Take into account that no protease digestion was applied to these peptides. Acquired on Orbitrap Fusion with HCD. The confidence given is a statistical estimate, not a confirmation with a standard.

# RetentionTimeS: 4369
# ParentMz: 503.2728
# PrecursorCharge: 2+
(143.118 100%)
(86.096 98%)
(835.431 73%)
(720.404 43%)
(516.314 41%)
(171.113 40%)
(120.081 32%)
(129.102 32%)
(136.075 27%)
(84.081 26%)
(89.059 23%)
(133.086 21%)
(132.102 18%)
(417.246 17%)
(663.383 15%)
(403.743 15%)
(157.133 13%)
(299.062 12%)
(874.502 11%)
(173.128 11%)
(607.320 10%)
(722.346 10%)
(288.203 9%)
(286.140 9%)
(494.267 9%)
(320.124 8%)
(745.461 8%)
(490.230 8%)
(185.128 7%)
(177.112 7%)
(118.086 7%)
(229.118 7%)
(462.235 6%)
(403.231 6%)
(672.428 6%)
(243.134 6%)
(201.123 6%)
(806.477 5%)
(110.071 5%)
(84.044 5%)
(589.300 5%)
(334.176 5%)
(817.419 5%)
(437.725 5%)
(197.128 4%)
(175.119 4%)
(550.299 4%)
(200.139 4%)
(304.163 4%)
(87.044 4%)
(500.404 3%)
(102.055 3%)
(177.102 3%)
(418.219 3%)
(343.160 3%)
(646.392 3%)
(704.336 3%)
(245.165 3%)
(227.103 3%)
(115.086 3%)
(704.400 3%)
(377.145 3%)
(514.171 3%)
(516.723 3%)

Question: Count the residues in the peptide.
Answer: 9 residues.

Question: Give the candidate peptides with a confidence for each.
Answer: GLDGFVERI - confident

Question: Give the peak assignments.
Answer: 84.044 (E-H2O immonium), 86.096 (L/I immonium), 102.055 (E immonium), 120.081 (F immonium), 132.102 (y1), 143.118 (a2), 171.113 (b2), 201.123 (int LD-CO), 229.118 (int LD), 286.140 (b3), 288.203 (y2), 320.124 (int DGF), 343.160 (b4), 417.246 (y3), 418.219 (y7 2+), 437.725 (b8 2+), 462.235 (a5), 490.230 (b5), 494.267 (prec-H2O 2+), 516.314 (y4), 589.300 (b6), 663.383 (y5), 720.404 (y6), 817.419 (y7-H2O), 835.431 (y7)

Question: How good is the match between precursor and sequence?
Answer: Calculation gives m/z 503.2718, hence an error of +1.9 ppm.

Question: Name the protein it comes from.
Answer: Pyridoxal-dependent decarboxylase domain-containing protein 1 (PDXDC1, Q6P996), residues 349 to 357 (other genes whose proteins hold it: 1).

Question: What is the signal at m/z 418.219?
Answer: m/z 418.219 is assigned as y7 2+, that is, the last 7 residues (DGFVERI), charge 2+.

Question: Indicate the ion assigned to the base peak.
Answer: m/z 143.118: a2, the first 2 residues (GL), charge 1+, minus CO.